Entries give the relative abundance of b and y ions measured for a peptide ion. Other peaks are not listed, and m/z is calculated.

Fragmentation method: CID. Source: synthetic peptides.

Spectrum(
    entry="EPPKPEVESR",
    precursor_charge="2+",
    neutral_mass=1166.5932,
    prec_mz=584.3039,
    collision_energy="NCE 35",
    mz=[175.119, 227.103, 262.151, 275.155, 310.156, 324.155, 358.682, 389.211, 391.194, 422.730, 452.250, 453.732, 471.256, 490.262, 497.248, 519.783, 549.303, 619.305, 678.346, 716.357, 777.414, 844.452, 906.457, 941.505, 993.489, 1038.558],
    RelativeIntensity=[1, 2, 13, 1, 1, 1, 1, 1, 1, 1, 1, 1, 18, 3, 2, 100, 1, 1, 1, 21, 1, 3, 5, 4, 1, 1],
    annotation=["y1", "b2", "y2", "b5²⁺", "y5²⁺", "b3", "y6²⁺", "b7²⁺", "y3", "y7²⁺", "b4", "b8²⁺", "y8²⁺", "y4", "b9²⁺", "y9²⁺", "b5", "y5", "b6", "y6", "b7", "y7", "b8", "y8", "b9", "y9"]
)

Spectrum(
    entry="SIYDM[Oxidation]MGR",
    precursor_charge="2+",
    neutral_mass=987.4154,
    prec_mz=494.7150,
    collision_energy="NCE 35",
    mz=[175.119, 201.123, 232.140, 255.612, 313.125, 364.187, 394.657, 451.199, 479.214, 510.216, 625.243, 626.249, 757.290, 788.307, 814.311, 901.391],
    RelativeIntensity=[1, 21, 2, 1, 1, 5, 35, 1, 4, 6, 14, 2, 2, 100, 1, 1],
    annotation=["y1", "b2", "y2", "y4²⁺", "y5²⁺", "b3", "y6²⁺", "y7²⁺", "b4", "y4", "y5", "b5", "b6", "y6", "b7", "y7"]
)

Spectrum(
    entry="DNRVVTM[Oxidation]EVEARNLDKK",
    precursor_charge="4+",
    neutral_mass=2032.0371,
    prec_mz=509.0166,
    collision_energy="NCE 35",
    mz=[147.113, 168.444, 193.593, 230.077, 243.127, 252.163, 258.492, 275.208, 282.171, 292.661, 309.184, 325.186, 343.185, 358.208, 386.178, 387.235, 390.235, 401.223, 416.703, 422.754, 450.234, 481.224, 483.917, 485.247, 487.275, 503.319, 510.916, 516.940, 530.758, 536.809, 549.963, 584.315, 595.280, 601.330, 640.011, 674.848, 685.363, 725.372, 765.870, 773.463, 774.906, 822.412, 824.440, 832.398, 844.500, 879.926, 902.491, 959.512, 961.441, 973.543, 1060.509, 1072.611, 1530.733],
    RelativeIntensity=[2, 1, 1, 3, 3, 1, 2, 23, 2, 6, 1, 3, 13, 8, 11, 5, 3, 2, 13, 32, 28, 30, 87, 47, 56, 4, 1, 6, 13, 44, 7, 43, 11, 100, 8, 72, 15, 98, 5, 8, 8, 1, 1, 4, 1, 11, 1, 1, 5, 1, 1, 1, 1],
    annotation=["y1", "y4³⁺", "b3²⁺", "b2", "b4²⁺", "y4²⁺", "y6³⁺", "y2", "y7³⁺", "b5²⁺", "y5²⁺", "y8³⁺", "b6²⁺", "y9³⁺", "b3", "y6²⁺", "y3", "y10³⁺", "b7²⁺", "y7²⁺", "y11³⁺", "b8²⁺", "y12³⁺", "b4", "y8²⁺", "y4", "b13³⁺", "y13³⁺", "b9²⁺", "y9²⁺", "y14³⁺", "b5", "b10²⁺", "y10²⁺", "y16³⁺", "y11²⁺", "b6", "y12²⁺", "b13²⁺", "y6", "y13²⁺", "b14²⁺", "y14²⁺", "b7", "y7", "b15²⁺", "y15²⁺", "y16²⁺", "b8", "y8", "b9", "y9", "b13"]
)

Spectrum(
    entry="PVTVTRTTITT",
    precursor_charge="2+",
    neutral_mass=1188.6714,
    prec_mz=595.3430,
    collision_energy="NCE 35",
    mz=[197.128, 221.113, 298.176, 327.700, 334.197, 378.224, 397.224, 397.245, 428.748, 435.245, 485.290, 497.282, 498.292, 535.814, 536.293, 654.393, 692.394, 755.441, 793.441, 856.489, 892.510, 969.573, 993.557, 1070.620, 1092.626],
    RelativeIntensity=[17, 22, 18, 1, 4, 1, 7, 7, 13, 6, 28, 1, 6, 91, 35, 12, 12, 13, 37, 29, 19, 74, 100, 4, 3],
    annotation=["b2", "y2", "b3", "b6²⁺", "y3", "b7²⁺", "y7²⁺", "b4", "b8²⁺", "y4", "b9²⁺", "y9²⁺", "b5", "b10²⁺", "y5", "b6", "y6", "b7", "y7", "b8", "y8", "b9", "y9", "b10", "y10"]
)

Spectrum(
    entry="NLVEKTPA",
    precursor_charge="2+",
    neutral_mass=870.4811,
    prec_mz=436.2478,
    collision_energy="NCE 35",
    mz=[187.108, 228.134, 273.150, 288.155, 322.684, 327.203, 343.198, 379.226, 391.724, 416.250, 456.245, 545.293, 584.340, 644.361, 685.388, 757.445, 782.441],
    RelativeIntensity=[13, 41, 1, 2, 3, 40, 1, 4, 2, 5, 3, 64, 2, 100, 17, 1, 1],
    annotation=["y2", "b2", "y5²⁺", "y3", "y6²⁺", "b3", "b6²⁺", "y7²⁺", "b7²⁺", "y4", "b4", "y5", "b5", "y6", "b6", "y7", "b7"]
)

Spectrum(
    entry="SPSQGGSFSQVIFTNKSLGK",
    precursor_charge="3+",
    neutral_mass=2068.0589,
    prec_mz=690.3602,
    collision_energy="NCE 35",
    mz=[204.134, 272.124, 317.218, 374.222, 400.183, 404.250, 447.756, 457.204, 504.298, 532.345, 553.832, 601.258, 617.861, 646.388, 661.377, 734.912, 747.436, 748.326, 778.428, 806.938, 835.449, 876.931, 894.504, 899.478, 933.473, 942.994, 961.984, 963.417, 991.521, 1007.588, 1062.485, 1106.657, 1175.569, 1234.715, 1322.638, 1423.685, 1468.816, 1537.728],
    RelativeIntensity=[1, 4, 1, 2, 6, 4, 4, 2, 5, 4, 3, 5, 11, 4, 26, 6, 7, 7, 5, 10, 100, 2, 16, 21, 4, 41, 1, 7, 1, 8, 5, 2, 1, 1, 1, 1, 1, 1],
    annotation=["y2", "b3", "y3", "y7²⁺", "b4", "y4", "y8²⁺", "b5", "y9²⁺", "y5", "y10²⁺", "b7", "y11²⁺", "y6", "y12²⁺", "y13²⁺", "y7", "b8", "y14²⁺", "y15²⁺", "y16²⁺", "b17²⁺", "y8", "y17²⁺", "b18²⁺", "y18²⁺", "b19²⁺", "b10", "y19²⁺", "y9", "b11", "y10", "b12", "y11", "b13", "b14", "y13", "b15"]
)

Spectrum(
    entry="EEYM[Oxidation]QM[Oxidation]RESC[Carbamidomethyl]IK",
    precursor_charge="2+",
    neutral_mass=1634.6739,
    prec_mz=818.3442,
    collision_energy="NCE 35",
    mz=[259.092, 260.197, 420.228, 422.156, 470.223, 507.260, 534.252, 565.218, 569.191, 607.770, 636.302, 688.749, 689.302, 745.291, 792.403, 844.285, 939.439, 1000.386, 1067.497, 1129.429, 1214.533, 1216.461, 1376.492, 1489.576],
    RelativeIntensity=[6, 19, 15, 1, 5, 51, 6, 3, 3, 8, 21, 22, 100, 99, 13, 5, 6, 4, 15, 22, 3, 3, 6, 13],
    annotation=["b2", "y2", "y3", "b3", "y7²⁺", "y4", "y8²⁺", "b8²⁺", "b4", "y9²⁺", "y5", "b10²⁺", "y10²⁺", "b11²⁺", "y6", "b6", "y7", "b7", "y8", "b8", "y9", "b9", "b10", "b11"]
)

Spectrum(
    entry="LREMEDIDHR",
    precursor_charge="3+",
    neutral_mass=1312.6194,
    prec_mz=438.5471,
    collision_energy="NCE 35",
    mz=[156.593, 175.119, 200.121, 214.106, 265.641, 270.648, 312.178, 328.162, 330.163, 387.676, 392.683, 399.235, 427.205, 444.218, 458.203, 501.732, 522.724, 530.276, 540.289, 570.261, 600.775, 655.316, 659.318, 774.345, 784.358, 887.429, 915.399, 1002.456],
    RelativeIntensity=[19, 13, 1, 8, 1, 46, 92, 35, 7, 18, 5, 11, 100, 1, 4, 2, 5, 26, 19, 17, 2, 24, 28, 90, 3, 4, 1, 9],
    annotation=["y2²⁺", "y1", "b3²⁺", "y3²⁺", "b4²⁺", "y4²⁺", "y2", "y5²⁺", "b5²⁺", "b6²⁺", "y6²⁺", "b3", "y3", "b7²⁺", "y7²⁺", "b8²⁺", "y8²⁺", "b4", "y4", "b9²⁺", "y9²⁺", "y5", "b5", "b6", "y6", "b7", "y7", "b8"]
)

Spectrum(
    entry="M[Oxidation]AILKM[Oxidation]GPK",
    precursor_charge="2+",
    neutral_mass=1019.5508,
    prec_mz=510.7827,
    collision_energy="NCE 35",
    mz=[147.113, 219.080, 244.166, 287.175, 288.662, 301.187, 332.164, 345.204, 360.693, 389.204, 401.746, 437.265, 437.730, 445.248, 448.222, 573.343, 576.317, 689.401, 720.378, 777.400, 802.486, 873.523, 874.453],
    RelativeIntensity=[1, 32, 7, 1, 1, 13, 77, 2, 1, 3, 22, 11, 11, 14, 21, 4, 40, 100, 7, 7, 42, 8, 4],
    annotation=["y1", "b2", "y2", "b5²⁺", "y5²⁺", "y3", "b3", "y6²⁺", "b6²⁺", "b7²⁺", "y7²⁺", "y8²⁺", "b8²⁺", "b4", "y4", "b5", "y5", "y6", "b6", "b7", "y7", "y8", "b8"]
)

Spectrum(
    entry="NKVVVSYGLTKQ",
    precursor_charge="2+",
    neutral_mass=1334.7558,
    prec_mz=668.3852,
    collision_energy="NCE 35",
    mz=[243.145, 275.171, 314.195, 342.214, 355.198, 376.219, 398.714, 424.237, 441.282, 448.248, 489.303, 531.303, 540.350, 546.325, 547.316, 595.351, 611.364, 627.382, 709.388, 790.446, 796.420, 847.467, 895.488, 960.551, 994.557, 1061.599, 1093.625, 1189.694],
    RelativeIntensity=[23, 8, 1, 44, 3, 9, 1, 6, 39, 1, 4, 2, 45, 22, 7, 31, 6, 14, 17, 16, 54, 5, 55, 21, 100, 27, 62, 29],
    annotation=["b2", "y2", "b6²⁺", "b3", "y6²⁺", "y3", "y7²⁺", "b8²⁺", "b4", "y8²⁺", "y4", "b10²⁺", "b5", "y5", "y10²⁺", "b11²⁺", "y11²⁺", "b6", "y6", "b7", "y7", "b8", "y8", "b9", "y9", "b10", "y10", "b11"]
)

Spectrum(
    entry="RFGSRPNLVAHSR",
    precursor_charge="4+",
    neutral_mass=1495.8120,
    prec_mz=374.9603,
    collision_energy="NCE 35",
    mz=[157.421, 175.119, 181.103, 190.443, 200.109, 202.115, 228.138, 234.466, 235.627, 262.151, 266.152, 272.481, 285.161, 298.503, 302.669, 304.177, 310.175, 341.703, 343.198, 350.537, 361.198, 366.877, 398.555, 399.210, 408.217, 412.563, 447.251, 447.578, 448.230, 464.759, 470.247, 514.293, 525.302, 549.812, 568.818, 569.315, 597.329, 604.331, 618.341, 670.863, 682.399, 701.384, 893.495],
    RelativeIntensity=[1, 5, 1, 1, 15, 1, 1, 1, 8, 23, 1, 2, 4, 2, 9, 2, 2, 2, 2, 3, 5, 10, 2, 29, 43, 4, 10, 10, 18, 100, 52, 38, 1, 44, 2, 5, 2, 1, 1, 2, 1, 1, 1],
    annotation=["y4³⁺", "y1", "b3²⁺", "y5³⁺", "y3²⁺", "b5³⁺", "y6³⁺", "b6³⁺", "y4²⁺", "y2", "y7³⁺", "b7³⁺", "y5²⁺", "y8³⁺", "b5²⁺", "b2", "b8³⁺", "y6²⁺", "b9³⁺", "y9³⁺", "b3", "b10³⁺", "y11³⁺", "y3", "b7²⁺", "b11³⁺", "y8²⁺", "y12³⁺", "b4", "b8²⁺", "y4", "b9²⁺", "y9²⁺", "b10²⁺", "y10²⁺", "y5", "y11²⁺", "b5", "b11²⁺", "y12²⁺", "y6", "b6", "y8"]
)

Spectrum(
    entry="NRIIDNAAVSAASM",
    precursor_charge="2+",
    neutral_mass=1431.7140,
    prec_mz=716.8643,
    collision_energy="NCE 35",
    mz=[237.090, 271.151, 308.127, 379.165, 384.235, 399.217, 434.735, 466.197, 484.270, 497.319, 563.304, 565.265, 598.823, 612.346, 636.302, 642.339, 707.339, 726.389, 797.426, 821.382, 868.464, 936.409, 1054.564, 1125.601, 1162.577, 1196.638, 1283.670],
    RelativeIntensity=[10, 1, 1, 2, 2, 2, 1, 3, 4, 3, 7, 6, 38, 5, 11, 66, 100, 1, 3, 2, 4, 4, 1, 1, 2, 24, 3],
    annotation=["y2", "b2", "y3", "y4", "b3", "b7²⁺", "b8²⁺", "y5", "b9²⁺", "b4", "b11²⁺", "y6", "b12²⁺", "b5", "y7", "b13²⁺", "y8", "b6", "b7", "y9", "b8", "y10", "b10", "b11", "y12", "b12", "b13"]
)

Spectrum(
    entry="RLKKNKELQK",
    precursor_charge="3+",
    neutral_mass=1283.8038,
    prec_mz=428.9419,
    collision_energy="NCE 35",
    mz=[147.113, 259.153, 263.695, 270.192, 320.716, 323.200, 380.222, 384.764, 388.255, 398.287, 444.269, 449.285, 505.827, 508.317, 517.298, 526.382, 569.856, 640.425, 645.393, 759.436, 897.563],
    RelativeIntensity=[13, 1, 14, 4, 5, 6, 24, 25, 9, 23, 6, 3, 13, 4, 8, 8, 100, 3, 5, 3, 2],
    annotation=["y1", "y4²⁺", "b4²⁺", "b2", "b5²⁺", "y5²⁺", "y6²⁺", "b6²⁺", "y3", "b3", "y7²⁺", "b7²⁺", "b8²⁺", "y8²⁺", "y4", "b4", "b9²⁺", "b5", "y5", "y6", "b7"]
)